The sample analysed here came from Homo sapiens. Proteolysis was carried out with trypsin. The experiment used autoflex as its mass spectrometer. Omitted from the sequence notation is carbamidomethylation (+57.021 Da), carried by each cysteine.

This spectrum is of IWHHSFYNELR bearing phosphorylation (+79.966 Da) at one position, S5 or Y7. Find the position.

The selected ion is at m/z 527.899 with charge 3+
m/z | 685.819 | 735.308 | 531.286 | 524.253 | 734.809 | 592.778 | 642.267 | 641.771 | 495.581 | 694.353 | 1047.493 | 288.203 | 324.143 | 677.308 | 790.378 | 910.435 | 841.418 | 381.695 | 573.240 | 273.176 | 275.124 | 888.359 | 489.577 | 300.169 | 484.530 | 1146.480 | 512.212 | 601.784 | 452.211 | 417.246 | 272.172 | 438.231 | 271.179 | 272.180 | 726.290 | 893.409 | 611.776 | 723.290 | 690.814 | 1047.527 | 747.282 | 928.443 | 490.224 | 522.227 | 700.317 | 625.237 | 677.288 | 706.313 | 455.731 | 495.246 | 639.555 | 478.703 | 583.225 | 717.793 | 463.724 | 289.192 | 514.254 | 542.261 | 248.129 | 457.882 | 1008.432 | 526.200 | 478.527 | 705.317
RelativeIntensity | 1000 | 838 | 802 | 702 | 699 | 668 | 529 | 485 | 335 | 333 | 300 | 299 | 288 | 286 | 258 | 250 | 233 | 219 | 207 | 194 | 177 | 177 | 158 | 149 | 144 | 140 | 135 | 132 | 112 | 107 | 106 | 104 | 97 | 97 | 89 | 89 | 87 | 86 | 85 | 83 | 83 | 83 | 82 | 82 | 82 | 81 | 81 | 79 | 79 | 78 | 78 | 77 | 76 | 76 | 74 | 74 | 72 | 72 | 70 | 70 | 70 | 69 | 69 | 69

It is S5, and not Y7, that fits y5 at 694.353, y6 at 841.418 and b6 at 888.359. The position is S5, as in IWHHS[+79.9663]FYNELR.

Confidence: firm
Fragment assignments: y2-NH3 = 271.179, a2 = 272.172, HH internal = 275.124, y2 = 288.203, b2 = 300.169, WH internal = 324.143, y3 = 417.246, y7-H3PO4 2+ = 455.731, p-H3PO4 3+ = 495.246, y4-NH3 = 514.254, p-NH3 3+ = 522.227, y8-H3PO4 2+ = 524.253, y4 = 531.286, y8 2+ = 573.240, b8 2+ = 583.225, y9-H3PO4 2+ = 592.778, y9 2+ = 641.771, y9 2+ isotope = 642.267, y10-H3PO4 2+ = 685.819, y5 = 694.353, y10-NH3 2+ = 726.290, y10 2+ = 734.809, y10 2+ isotope = 735.308, b6-H3PO4 = 790.378, y6 = 841.418, b6 = 888.359, y7-H3PO4 = 910.435, y7 = 1008.432, y8-H3PO4 = 1047.493